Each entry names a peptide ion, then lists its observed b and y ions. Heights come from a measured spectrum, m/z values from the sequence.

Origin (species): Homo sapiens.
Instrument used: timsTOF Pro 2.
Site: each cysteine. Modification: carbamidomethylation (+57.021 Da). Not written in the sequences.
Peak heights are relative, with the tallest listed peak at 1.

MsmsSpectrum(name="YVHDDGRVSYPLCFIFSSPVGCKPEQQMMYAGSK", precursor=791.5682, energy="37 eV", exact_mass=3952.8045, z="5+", mass=[291.166, 362.203, 400.198, 422.191, 515.225, 522.236, 525.267, 596.773, 656.307, 699.331, 701.841, 779.347, 781.856, 787.348, 807.857, 855.391, 857.391, 905.918, 911.933, 915.406, 949.434, 992.950, 1043.465, 1066.484, 1192.538, 1269.560, 1397.655, 1562.706], intensity=[0.43, 0.84, 0.71, 0.31, 0.29, 0.84, 0.40, 0.61, 0.33, 0.47, 0.52, 0.64, 0.45, 0.06, 1.00, 0.61, 0.81, 0.64, 0.17, 0.23, 0.44, 0.87, 0.35, 0.54, 0.37, 0.24, 0.17, 0.12], assignment=["y3", "y4", "b3", "b7(2+)", "b4", "y9(2+)", "y5", "b10(2+)", "y6", "y12(2+)", "b12(2+)", "y13(2+)", "b13(2+)", "y7", "y14(2+)", "b14(2+)", "y15(2+)", "y16(2+)", "b15(2+)", "y8", "y17(2+)", "y18(2+)", "y9", "y19(2+)", "b10", "y11", "y12", "b13"])

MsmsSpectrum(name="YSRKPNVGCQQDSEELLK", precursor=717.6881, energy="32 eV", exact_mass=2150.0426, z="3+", mass=[502.324, 531.761, 535.299, 545.275, 595.790, 631.366, 659.820, 717.333, 718.398, 746.394, 760.849, 825.370, 833.425, 845.463, 872.930, 889.892, 902.484, 946.434, 961.484, 994.497, 1002.976, 1062.515, 1089.542, 1249.573, 1306.594, 1433.659], intensity=[0.44, 1.00, 0.58, 0.79, 0.80, 0.41, 0.68, 0.72, 0.13, 0.29, 0.46, 0.72, 0.48, 0.13, 0.41, 0.67, 0.27, 0.42, 0.89, 0.63, 0.84, 0.71, 0.46, 0.43, 0.06, 0.37], assignment=["y4", "b9(2+)", "b4", "y9(2+)", "b10(2+)", "y5", "b11(2+)", "b12(2+)", "y6", "b6", "b13(2+)", "b14(2+)", "y7", "b7", "y15(2+)", "b15(2+)", "b8", "b16(2+)", "y8", "y17(2+)", "b17(2+)", "b9", "y9", "y10", "y11", "b12"])

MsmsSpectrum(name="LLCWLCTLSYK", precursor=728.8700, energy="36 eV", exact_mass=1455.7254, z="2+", mass=[387.206, 397.208, 510.292, 573.285, 611.340, 686.369, 771.371, 884.455, 1060.532, 1070.534, 1147.564, 1230.565], intensity=[0.50, 0.73, 0.56, 0.60, 0.29, 0.89, 0.65, 0.38, 0.71, 0.21, 0.83, 1.00], assignment=["b3", "y3", "y4", "b4", "y5", "b5", "y6", "y7", "b8", "y8", "b9", "y9"])

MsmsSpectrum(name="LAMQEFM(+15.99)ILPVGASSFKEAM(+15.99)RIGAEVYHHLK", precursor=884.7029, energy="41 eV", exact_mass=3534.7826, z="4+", mass=[316.169, 349.193, 444.228, 463.248, 573.270, 720.339, 835.428, 867.374, 980.458, 1016.525, 1053.548, 1093.542, 1095.560, 1124.071, 1222.131, 1278.673, 1335.215], intensity=[0.48, 0.38, 0.42, 0.24, 1.00, 0.37, 0.65, 0.44, 0.53, 0.33, 0.10, 0.21, 0.28, 0.26, 0.43, 0.33, 0.23], assignment=["b3", "y5(2+)", "b4", "y7(2+)", "b5", "b6", "y14(2+)", "b7", "b8", "y17(2+)", "y9", "b9", "y19(2+)", "y20(2+)", "y22(2+)", "y23(2+)", "y24(2+)"])

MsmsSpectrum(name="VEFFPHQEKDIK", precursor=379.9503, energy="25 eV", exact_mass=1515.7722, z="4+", mass=[229.118, 260.197, 375.224, 449.243, 497.769, 571.304, 620.308, 644.838, 760.420, 897.479, 994.532], intensity=[0.11, 0.56, 0.57, 1.00, 0.82, 0.40, 0.17, 0.55, 0.12, 0.29, 0.59], assignment=["b2", "y2", "y3", "y7(2+)", "y8(2+)", "y9(2+)", "b5", "y10(2+)", "y6", "y7", "y8"])